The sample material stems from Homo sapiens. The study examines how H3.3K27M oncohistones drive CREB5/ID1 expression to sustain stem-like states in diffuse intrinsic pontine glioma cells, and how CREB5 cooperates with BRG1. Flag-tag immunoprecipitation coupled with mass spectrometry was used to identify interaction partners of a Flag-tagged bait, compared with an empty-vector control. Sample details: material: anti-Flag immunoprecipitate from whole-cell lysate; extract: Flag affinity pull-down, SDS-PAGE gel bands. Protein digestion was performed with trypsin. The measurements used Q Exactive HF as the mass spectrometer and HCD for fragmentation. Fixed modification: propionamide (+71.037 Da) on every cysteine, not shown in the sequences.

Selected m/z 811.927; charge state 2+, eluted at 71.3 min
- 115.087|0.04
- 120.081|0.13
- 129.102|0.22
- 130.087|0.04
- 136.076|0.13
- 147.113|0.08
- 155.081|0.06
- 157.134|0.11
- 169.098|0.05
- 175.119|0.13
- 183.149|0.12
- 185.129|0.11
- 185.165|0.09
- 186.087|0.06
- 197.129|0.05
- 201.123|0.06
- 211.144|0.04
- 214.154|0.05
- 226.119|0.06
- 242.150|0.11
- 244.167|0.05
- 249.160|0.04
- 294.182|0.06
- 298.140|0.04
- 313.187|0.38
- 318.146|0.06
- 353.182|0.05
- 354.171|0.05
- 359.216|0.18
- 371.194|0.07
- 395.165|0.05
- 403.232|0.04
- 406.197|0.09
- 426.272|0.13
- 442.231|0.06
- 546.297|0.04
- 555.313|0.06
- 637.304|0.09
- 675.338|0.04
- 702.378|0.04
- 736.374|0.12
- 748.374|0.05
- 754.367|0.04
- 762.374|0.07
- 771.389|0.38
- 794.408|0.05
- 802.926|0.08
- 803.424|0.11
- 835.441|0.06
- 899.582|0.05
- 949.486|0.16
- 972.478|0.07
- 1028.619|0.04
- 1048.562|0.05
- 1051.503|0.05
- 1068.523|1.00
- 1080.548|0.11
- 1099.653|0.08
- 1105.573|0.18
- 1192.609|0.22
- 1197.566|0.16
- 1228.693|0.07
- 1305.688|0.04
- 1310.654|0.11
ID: AIQLEPAEPGQAWGR
Match confidence: high, 90%
Next best: none in contention
Chemical formula: C72H111N21O22
Theoretical neutral mass: 1621.8213 Da
Cleavages seen: 6 of 14
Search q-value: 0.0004
Source protein: Mitogen-activated protein kinase kinase kinase 11 (MAP3K11, Q16584)
Residues: 532-546
Protein's organism: Homo sapiens
Measured neutral mass: 1621.839 Da
Residues whose order the peaks leave open: A1-I2, P6-E8, P9-G14
Marked peaks: y10 at 1068.523; y7 at 771.389; b3 at 313.187; y11 at 1197.566; y1 at 175.119; b4 at 426.272; int. IQ at 242.150; a2 at 157.134; b2 at 185.129; y12 at 1310.654; int. QLE at 371.194; int. GQ at 186.087; int. PG at 155.081; b5 at 555.313; int. IQ-CO at 214.154; int. QLE-H2O at 353.182; y10-NH3 at 1051.503; int. PA at 169.098; int. EPA at 298.140; y7-NH3 at 754.367